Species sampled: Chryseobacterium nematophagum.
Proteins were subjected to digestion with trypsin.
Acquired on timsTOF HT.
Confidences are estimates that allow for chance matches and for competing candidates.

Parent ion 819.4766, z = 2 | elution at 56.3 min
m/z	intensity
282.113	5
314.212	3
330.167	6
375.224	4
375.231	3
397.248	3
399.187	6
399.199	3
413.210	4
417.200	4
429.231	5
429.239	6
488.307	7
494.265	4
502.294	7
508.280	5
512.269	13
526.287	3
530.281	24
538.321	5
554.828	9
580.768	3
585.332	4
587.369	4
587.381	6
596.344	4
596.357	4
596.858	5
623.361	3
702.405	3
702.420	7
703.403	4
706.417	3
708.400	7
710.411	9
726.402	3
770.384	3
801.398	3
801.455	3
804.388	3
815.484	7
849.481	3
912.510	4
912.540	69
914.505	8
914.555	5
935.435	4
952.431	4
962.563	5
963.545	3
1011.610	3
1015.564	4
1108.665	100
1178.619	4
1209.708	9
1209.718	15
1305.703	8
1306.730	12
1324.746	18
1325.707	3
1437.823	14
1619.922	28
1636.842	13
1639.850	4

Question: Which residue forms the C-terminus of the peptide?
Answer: Lysine, i.e. K.

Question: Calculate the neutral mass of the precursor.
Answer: Applying (m/z − 1.00728) × 2 yields 1636.939 Da.

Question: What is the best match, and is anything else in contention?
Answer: TVIDTPVPIDVIDIK
Reliability: near certain
Lower-ranked matches: none

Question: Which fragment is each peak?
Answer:
| m/z | ion |
|---|---|
| 314.212 | b3 |
| 330.167 | internal IDT |
| 375.224 | y3 |
| 429.231 | b4 |
| 488.307 | y4 |
| 512.269 | b5-H2O |
| 530.281 | b5 |
| 538.321 | internal PIDVI |
| 554.828 | y10++ |
| 587.381 | y5 |
| 596.357 | y11-H2O++ |
| 596.858 | y11-H2O++ isotope |
| 702.405 | y6 |
| 708.400 | b7-H2O |
| 710.411 | y13-H2O++ |
| 726.402 | b7 |
| 815.484 | y7 |
| 912.540 | y8 |
| 1011.610 | y9 |
| 1108.665 | y10 |
| 1209.708 | y11 |
| 1306.730 | y12-H2O |
| 1324.746 | y12 |
| 1437.823 | y13 |